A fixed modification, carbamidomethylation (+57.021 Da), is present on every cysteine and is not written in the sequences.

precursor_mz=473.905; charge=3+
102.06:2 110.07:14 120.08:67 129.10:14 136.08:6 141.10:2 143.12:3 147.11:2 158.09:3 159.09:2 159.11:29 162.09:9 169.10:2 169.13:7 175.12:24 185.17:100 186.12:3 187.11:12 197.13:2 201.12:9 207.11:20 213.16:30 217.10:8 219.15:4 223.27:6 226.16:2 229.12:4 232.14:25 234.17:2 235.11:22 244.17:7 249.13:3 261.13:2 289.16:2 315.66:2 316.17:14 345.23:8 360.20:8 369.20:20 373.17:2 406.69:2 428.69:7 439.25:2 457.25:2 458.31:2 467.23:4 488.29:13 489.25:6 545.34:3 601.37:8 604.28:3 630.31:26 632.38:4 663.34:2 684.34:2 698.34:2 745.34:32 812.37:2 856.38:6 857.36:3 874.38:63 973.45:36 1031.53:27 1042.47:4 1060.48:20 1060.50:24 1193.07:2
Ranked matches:
- LVFSVEDNFHGR: 99%
PTMs: none | Molecular formula: C64H94N18O19 | Theoretical neutral mass: 1418.6943 Da | Intensity explained: 73% | Bond coverage: 9 of 11 | From protein: Ornithine aminotransferase (BJF96_g1823, A0A2J8F4Y4) | Location: 153-164 | Taxon: Verticillium dahliae | Observed mass: 1418.693 Da
Peak assignments: 102.06: imm. E; 110.07: imm. H; 120.08: imm. F; 158.09: y1-17; 159.11: internal SV-28; 169.10: internal SV-18; 175.12: y1; 185.17: a2; 187.11: internal SV; 201.12: internal VE-28; 207.11: internal FS-28; 213.16: b2; 217.10: internal FS-18; 229.12: internal VE; 232.14: y2; 235.11: internal FS; 315.66: y5^2; 369.20: y3; 373.17: y6^2; 428.69: y7-18^2; 604.28: y10^2; 630.31: y5; 745.34: y6; 856.38: y7-18; 857.36: y7-17; 874.38: y7; 973.45: y8; 1042.47: y9-18; 1060.48: y9

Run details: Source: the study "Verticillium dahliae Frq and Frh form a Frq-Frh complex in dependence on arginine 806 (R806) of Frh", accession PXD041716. The sample is from Verticillium dahliae JR2. The sample: strain: JR2; material: mycelium; medium: simulated xylem medium; time: 2 days; extract: GFP pull-down eluate. Proteolysis was carried out with trypsin. Acquisition was done on Q Exactive HF. These are deconvoluted peaks, so an ion of higher charge, the precursor included, can appear at its 1+ m/z.